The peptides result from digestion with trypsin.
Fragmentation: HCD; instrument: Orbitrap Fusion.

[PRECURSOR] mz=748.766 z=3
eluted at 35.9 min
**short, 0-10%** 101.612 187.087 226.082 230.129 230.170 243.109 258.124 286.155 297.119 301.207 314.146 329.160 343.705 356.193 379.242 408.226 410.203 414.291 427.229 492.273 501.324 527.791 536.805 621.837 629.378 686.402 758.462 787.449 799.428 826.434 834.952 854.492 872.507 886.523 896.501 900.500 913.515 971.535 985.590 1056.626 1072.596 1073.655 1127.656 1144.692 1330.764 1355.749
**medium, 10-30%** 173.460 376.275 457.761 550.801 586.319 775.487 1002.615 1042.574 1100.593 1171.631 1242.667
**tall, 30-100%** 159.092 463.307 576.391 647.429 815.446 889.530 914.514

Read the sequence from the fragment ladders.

At charge 3+, a precursor m/z of 748.766 gives a neutral mass of 2243.276 Da.

y ions: C-terminus first, starting mass water plus a proton (19.018):
y1 376.275: +357.257 = K(+229.16)
y2 463.307: +87.032 = S
y3 576.391: +113.084 = L/I
y4 647.429: +71.038 = A
y5 775.487: +128.058 = Q
y6 889.530: +114.043 = N
y7 1002.615: +113.085 = L/I
y8 1073.655: +71.040 = A
y9 1144.692: +71.037 = A
y10 1330.764: +186.072 = W
Mass difference, last y ion to MH+: 913.52 = a gap, not read here

b ions read from the N-terminal end; the starting point is a proton (1.007):
b1 301.207: +300.200 = A with the terminal +229.16
b2 414.291: +113.084 = L/I
b3 501.324: +87.033 = S
b4 629.378: +128.054 = Q
b5 686.402: +57.024 = G
b6 815.446: +129.044 = E
b7 914.514: +99.068 = V
b8 1100.593: +186.079 = W
b9 1171.631: +71.038 = A
b10 1242.667: +71.036 = A
b11 1355.749: +113.082 = L/I

Record: peptide (tmt)-ALSQGEVWAALNQALSK(tmt), matched; mass 2243.268 Da, calculated. Caveat: nothing in these steps tells L from I.

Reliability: 0.99
Fragment ions:
immonium W 159.092
int(WA-CO) 230.129
whole tag 230.170
int(NQ) 243.109
int(WA) 258.124
int(VW) 286.155
b1 301.207
int(NQA) 314.146
int(WAA) 329.160
int(LNQ) 356.193
y1 376.275
y5-H2O++ 379.242
b2 414.291
int(ALNQ) 427.229
y2 463.307
b3 501.324
y3 576.391
b4 629.378
y4 647.429
b5 686.402
y5-NH3 758.462
y5 775.487
a6 787.449
b6 815.446
y6-NH3 872.507
a7 886.523
y6 889.530
b7-H2O 896.501
b7 914.514
y7-NH3 985.590
y7 1002.615
y8-NH3 1056.626
a8 1072.596
y8 1073.655
b8 1100.593
y9-NH3 1127.656
y9 1144.692
b9 1171.631
b10 1242.667
y10 1330.764
b11 1355.749